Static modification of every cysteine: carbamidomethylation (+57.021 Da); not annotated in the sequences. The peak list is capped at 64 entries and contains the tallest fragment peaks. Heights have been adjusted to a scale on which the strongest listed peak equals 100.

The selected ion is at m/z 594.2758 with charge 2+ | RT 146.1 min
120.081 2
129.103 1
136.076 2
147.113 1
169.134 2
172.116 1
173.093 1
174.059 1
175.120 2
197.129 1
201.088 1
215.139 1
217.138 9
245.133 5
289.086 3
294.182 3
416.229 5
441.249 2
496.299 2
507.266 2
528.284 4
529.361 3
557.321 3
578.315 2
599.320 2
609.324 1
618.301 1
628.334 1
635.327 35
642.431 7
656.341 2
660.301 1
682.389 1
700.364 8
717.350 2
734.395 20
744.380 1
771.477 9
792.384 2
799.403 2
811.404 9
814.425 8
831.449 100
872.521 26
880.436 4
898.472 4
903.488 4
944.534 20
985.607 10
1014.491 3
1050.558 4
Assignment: (ac)-MDAQTASFFK
Certainty: fairly high, 90%
Chemical formula: C53H78N12O17S
Mass error: +3.5 ppm
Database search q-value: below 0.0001
Organism: Toxoplasma gondii
Stretches of unproven order: A3-Q4
Fragment assignments: [(120.081, "immonium F"), (129.103, "y1-H2O"), (147.113, "y1"), (174.059, "b1"), (289.086, "b2"), (294.182, "y2"), (441.249, "y3"), (528.284, "y4"), (599.320, "y5"), (700.364, "y6"), (811.404, "y7-NH3"), (1014.491, "y9")]

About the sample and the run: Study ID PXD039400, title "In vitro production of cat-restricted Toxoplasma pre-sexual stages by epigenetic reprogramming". Species listed for the study: Homo sapiens and Toxoplasma gondii RH. Infected human fibroblasts were lysed in cell lysis buffer. Proteins were stacked on a NuPAGE gel and digested in-gel with trypsin. NanoLC-MS/MS used a 200 cm µPAC column, a 360-min gradient and a Q Exactive HF. Sample conditions: strain: RH AP2XII-1 mAID / AP2XI-2 mAID; material: infected human foreskin fibroblast cells; genotype: AP2XII-1 and AP2XI-2 conditional double knockdown (auxin-inducible degron); treatment: indole-3-acetic acid (AP2 depletion); time: 48 h; medium: DMEM with 10% fetal bovine serum. The protease here was trypsin. Measurements were performed with Q Exactive HF as the instrument.